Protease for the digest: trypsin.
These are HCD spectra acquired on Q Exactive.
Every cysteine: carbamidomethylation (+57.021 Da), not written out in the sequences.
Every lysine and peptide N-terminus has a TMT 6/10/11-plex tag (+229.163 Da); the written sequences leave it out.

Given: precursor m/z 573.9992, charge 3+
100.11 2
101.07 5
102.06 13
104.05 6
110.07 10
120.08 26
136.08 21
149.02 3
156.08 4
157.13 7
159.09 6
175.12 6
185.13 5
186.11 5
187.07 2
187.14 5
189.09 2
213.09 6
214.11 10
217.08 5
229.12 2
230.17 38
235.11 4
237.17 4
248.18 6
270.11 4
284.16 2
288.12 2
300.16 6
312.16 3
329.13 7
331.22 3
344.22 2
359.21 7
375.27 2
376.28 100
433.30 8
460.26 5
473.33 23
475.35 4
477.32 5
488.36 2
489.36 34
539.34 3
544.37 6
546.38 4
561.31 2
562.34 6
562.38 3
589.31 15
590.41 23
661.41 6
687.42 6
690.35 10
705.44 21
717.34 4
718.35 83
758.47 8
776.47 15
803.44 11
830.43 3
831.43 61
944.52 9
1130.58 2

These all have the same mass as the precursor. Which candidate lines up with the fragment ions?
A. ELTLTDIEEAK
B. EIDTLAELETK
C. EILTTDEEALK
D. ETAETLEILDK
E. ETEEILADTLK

ETEEILADTLK (E). Ion types: b and y; matched: 2 for A, 4 for B, 3 for C, 3 for D and 12 for E.

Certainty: 99%
Annotation: 102.06 -> imm E, 157.13 -> LA-CO internal, 185.13 -> LA internal, 187.07 -> AD internal, 189.09 -> DT-CO internal, 217.08 -> DT internal, 230.17 -> tag ion, 270.11 -> ADT-H2O internal, 288.12 -> ADT internal, 300.16 -> LAD internal, 331.22 -> a1, 344.22 -> y4-H2O++, 359.21 -> b1, 376.28 -> y1, 460.26 -> b2, 489.36 -> y2, 561.31 -> a3, 589.31 -> b3, 590.41 -> y3, 687.42 -> y4-H2O, 690.35 -> a4, 705.44 -> y4, 718.35 -> b4, 758.47 -> y5-H2O, 776.47 -> y5, 803.44 -> a5, 831.43 -> b5, 944.52 -> b6, 1130.58 -> b8